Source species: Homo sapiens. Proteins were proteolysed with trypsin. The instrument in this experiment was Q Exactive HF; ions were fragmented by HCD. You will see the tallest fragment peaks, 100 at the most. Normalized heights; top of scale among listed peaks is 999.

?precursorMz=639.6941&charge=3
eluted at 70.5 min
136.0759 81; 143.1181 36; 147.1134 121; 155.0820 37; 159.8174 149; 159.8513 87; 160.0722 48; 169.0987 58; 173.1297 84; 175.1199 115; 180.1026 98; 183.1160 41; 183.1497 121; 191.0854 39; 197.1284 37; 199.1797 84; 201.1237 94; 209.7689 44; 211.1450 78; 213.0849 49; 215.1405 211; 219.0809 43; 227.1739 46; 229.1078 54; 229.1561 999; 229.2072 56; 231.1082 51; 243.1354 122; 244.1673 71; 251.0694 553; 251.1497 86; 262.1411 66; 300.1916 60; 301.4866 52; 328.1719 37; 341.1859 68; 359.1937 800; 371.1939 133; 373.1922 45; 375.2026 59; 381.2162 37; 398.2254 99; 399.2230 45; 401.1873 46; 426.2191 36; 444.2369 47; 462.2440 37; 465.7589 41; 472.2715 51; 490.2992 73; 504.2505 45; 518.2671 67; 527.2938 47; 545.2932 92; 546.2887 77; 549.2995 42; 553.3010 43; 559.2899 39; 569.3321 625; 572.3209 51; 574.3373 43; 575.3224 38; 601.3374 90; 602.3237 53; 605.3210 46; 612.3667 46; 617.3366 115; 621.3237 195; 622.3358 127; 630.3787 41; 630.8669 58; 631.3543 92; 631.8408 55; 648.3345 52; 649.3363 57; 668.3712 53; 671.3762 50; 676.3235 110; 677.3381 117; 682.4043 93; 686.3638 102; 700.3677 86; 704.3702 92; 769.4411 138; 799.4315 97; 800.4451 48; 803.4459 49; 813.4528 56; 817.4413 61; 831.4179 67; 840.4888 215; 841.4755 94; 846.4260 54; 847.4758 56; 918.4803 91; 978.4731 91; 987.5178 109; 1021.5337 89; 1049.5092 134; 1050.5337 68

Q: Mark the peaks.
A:
147.1134 → y1
180.1026 → y3 2+
215.1405 → a2
243.1354 → b2
262.1411 → y2
300.1916 → internal VSI
341.1859 → y3-H2O
359.1937 → y3
371.1939 → b3
375.2026 → internal QFV
472.2715 → y4
504.2505 → internal EQFV
518.2671 → b4
569.3321 → y5
617.3366 → b5
682.4043 → y6
686.3638 → b6-H2O
704.3702 → b6
769.4411 → y7
799.4315 → b7-H2O
817.4413 → b7
840.4888 → y8
987.5178 → y9

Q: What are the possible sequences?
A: LEQFVSILM(+15.99)ASIPLPDK
Chance of being right: 0.99
Alternative assignments: n/a

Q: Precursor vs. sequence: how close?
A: theoretical_mz=639.6849; error=+14.4 ppm.

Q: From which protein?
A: Purine nucleoside phosphorylase (PNP, P00491), residues 271 to 287.

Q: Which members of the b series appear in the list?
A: b2, b3, b4, b5, b6 and b7.